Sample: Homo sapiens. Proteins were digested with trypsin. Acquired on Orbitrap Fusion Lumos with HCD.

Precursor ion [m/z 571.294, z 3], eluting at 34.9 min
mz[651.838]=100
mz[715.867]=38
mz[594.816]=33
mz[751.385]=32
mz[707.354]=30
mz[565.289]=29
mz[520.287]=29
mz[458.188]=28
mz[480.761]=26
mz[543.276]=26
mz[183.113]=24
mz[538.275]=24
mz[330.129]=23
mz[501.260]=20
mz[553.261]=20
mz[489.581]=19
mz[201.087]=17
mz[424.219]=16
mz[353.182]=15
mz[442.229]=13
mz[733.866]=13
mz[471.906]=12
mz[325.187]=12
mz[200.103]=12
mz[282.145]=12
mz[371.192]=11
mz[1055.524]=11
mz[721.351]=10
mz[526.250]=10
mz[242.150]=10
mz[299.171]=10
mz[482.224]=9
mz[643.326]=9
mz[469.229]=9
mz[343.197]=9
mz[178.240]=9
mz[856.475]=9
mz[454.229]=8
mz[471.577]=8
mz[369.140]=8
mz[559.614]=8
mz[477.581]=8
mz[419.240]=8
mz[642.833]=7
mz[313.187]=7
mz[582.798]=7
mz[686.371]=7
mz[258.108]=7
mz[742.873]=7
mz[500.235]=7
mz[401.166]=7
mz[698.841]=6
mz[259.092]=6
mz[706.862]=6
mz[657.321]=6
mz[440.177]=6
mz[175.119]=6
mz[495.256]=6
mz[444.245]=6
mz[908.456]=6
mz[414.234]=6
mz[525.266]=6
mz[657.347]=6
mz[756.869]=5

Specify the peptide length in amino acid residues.
Residue count: 14.

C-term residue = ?
Arginine, symbol R.

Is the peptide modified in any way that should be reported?
Yes, list cyclisation to pyroglutamate on the N-terminus.

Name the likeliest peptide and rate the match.
[Gln->pyro-Glu]-QVAQNLDRFHTFPR, high

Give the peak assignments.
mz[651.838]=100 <y10²⁺>
mz[715.867]=38 <y11²⁺>
mz[594.816]=33 <y9²⁺>
mz[751.385]=32 <y12²⁺>
mz[707.354]=30 <y11-NH3²⁺>
mz[565.289]=29 <precursor-H2O³⁺>
mz[520.287]=29 <y4>
mz[458.188]=28 <?>
mz[480.761]=26 <y7²⁺>
mz[543.276]=26 <?>
mz[183.113]=24 <a2>
mz[538.275]=24 <y8²⁺>
mz[330.129]=23 <?>
mz[501.260]=20 <y12³⁺>
mz[553.261]=20 <?>
mz[489.581]=19 <?>
mz[201.087]=17 <?>
mz[424.219]=16 <?>
mz[353.182]=15 <?>
mz[442.229]=13 <?>
mz[733.866]=13 <?>
mz[471.906]=12 <?>
mz[325.187]=12 <?>
mz[200.103]=12 <internal AQ>
mz[282.145]=12 <b3>
mz[371.192]=11 <?>
mz[1055.524]=11 <b9>
mz[721.351]=10 <?>
mz[526.250]=10 <?>
mz[242.150]=10 <?>
mz[299.171]=10 <internal VAQ>
mz[482.224]=9 <?>
mz[643.326]=9 <y10-NH3²⁺>
mz[469.229]=9 <?>
mz[343.197]=9 <?>
mz[178.240]=9 <?>
mz[856.475]=9 <?>
mz[454.229]=8 <?>
mz[471.577]=8 <?>
mz[369.140]=8 <?>
mz[559.614]=8 <?>
mz[477.581]=8 <y11³⁺>
mz[419.240]=8 <y3>
mz[642.833]=7 <y10-H2O²⁺>
mz[313.187]=7 <?>
mz[582.798]=7 <?>
mz[686.371]=7 <?>
mz[258.108]=7 <?>
mz[742.873]=7 <y12-NH3²⁺>
mz[500.235]=7 <?>
mz[401.166]=7 <?>
mz[698.841]=6 <?>
mz[259.092]=6 <?>
mz[706.862]=6 <y11-H2O²⁺>
mz[657.321]=6 <?>
mz[440.177]=6 <?>
mz[175.119]=6 <y1>
mz[495.256]=6 <?>
mz[444.245]=6 <?>
mz[908.456]=6 <b8>
mz[414.234]=6 <?>
mz[525.266]=6 <?>
mz[657.347]=6 <y5>
mz[756.869]=5 <?>